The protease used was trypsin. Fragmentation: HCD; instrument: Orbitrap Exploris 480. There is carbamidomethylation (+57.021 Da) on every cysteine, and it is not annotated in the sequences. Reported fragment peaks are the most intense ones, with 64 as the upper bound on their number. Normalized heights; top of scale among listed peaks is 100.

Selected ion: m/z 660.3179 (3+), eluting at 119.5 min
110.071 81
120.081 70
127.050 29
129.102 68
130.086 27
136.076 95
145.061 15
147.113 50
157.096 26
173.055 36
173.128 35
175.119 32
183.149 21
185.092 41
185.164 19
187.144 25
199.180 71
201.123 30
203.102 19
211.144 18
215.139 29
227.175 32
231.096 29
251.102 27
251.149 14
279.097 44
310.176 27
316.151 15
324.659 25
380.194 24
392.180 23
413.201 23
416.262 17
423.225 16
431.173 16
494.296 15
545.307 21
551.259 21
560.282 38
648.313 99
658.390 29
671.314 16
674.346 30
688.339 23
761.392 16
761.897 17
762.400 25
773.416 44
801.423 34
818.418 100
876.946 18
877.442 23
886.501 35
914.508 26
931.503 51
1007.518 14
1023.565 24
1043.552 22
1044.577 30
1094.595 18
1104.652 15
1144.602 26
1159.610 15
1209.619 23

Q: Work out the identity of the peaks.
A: 136.076 Y immonium; 110.071 H immonium; 120.081 F immonium; 129.102 y1-H2O; 147.113 y1; 560.282 y4; 173.055 b2; 801.423 y6; 130.086 y1-NH3; 1144.602 y9; 914.508 y7; 688.339 y5; 392.180 int. IDY; 413.201 int. PSID; 1043.552 y8; 423.225 y3; 671.314 y5-NH3; 145.061 a2; 316.151 int. SID

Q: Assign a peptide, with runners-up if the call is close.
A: GDSPSIDYTELLQHFEK, probability 0.99
Probable second peptide in the scan: ILTEAEIDAHLVALAERD (3+, m/z 660.35): 227.175 b2; 674.346 y6; 773.416 y7; 886.501 y8; 1094.595 y10; 1209.619 y11